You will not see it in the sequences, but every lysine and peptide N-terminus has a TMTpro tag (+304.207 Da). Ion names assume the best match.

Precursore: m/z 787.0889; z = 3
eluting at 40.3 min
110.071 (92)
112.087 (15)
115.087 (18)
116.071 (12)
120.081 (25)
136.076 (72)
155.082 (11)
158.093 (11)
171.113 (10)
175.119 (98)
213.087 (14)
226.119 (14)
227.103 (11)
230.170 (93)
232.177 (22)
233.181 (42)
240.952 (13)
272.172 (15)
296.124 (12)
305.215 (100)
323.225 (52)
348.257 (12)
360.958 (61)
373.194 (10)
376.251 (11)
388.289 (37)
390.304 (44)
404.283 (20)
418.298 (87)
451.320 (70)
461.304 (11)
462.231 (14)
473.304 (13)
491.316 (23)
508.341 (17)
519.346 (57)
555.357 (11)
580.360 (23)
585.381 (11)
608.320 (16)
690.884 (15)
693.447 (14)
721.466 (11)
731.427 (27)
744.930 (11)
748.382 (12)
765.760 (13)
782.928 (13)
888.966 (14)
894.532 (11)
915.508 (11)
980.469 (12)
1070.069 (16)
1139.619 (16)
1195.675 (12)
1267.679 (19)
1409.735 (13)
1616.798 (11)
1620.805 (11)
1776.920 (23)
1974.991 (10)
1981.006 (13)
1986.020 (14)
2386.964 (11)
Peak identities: 175.119 (y1 +R); 462.231 (y4 +GTE); 894.532 (y5 +K); 1139.619 (y7 +NM); 1267.679 (y8 +Q); 690.884 (y9(2+) +L); 418.298 (b1 +I); 519.346 (b2 +T); 731.427 (b4 +PD); 158.093 (y1-17); 1776.920 (y13-64); 915.508 (b6-64); 390.304 (a1); 765.760 (parent-64(3+)); 112.087 (immonium R-17); 305.215 (cleaved tag)
Matches:
1. ITPDM(ox)TLQNMKGTER, firm, 99%
Modifications: oxidation on M5 | Molecular formula: C87[13C]14H173N23[15N]4O32S2 | Calculated monoisotopic mass: 2358.2532 Da | Precursor mass error: -3.5 ppm | Matched intensity: 34% | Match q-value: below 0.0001 | From protein: E3 SUMO-protein ligase RanBP2 (RANBP2, P49792) | Species: Homo sapiens | Precursor neutral mass: 2358.245 Da

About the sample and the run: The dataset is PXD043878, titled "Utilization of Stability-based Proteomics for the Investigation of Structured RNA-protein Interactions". In terms of species, the sample is from Homo sapiens. Proteins were proteolysed with trypsin. Fragment spectra were generated by HCD and measured on Orbitrap Exploris 480.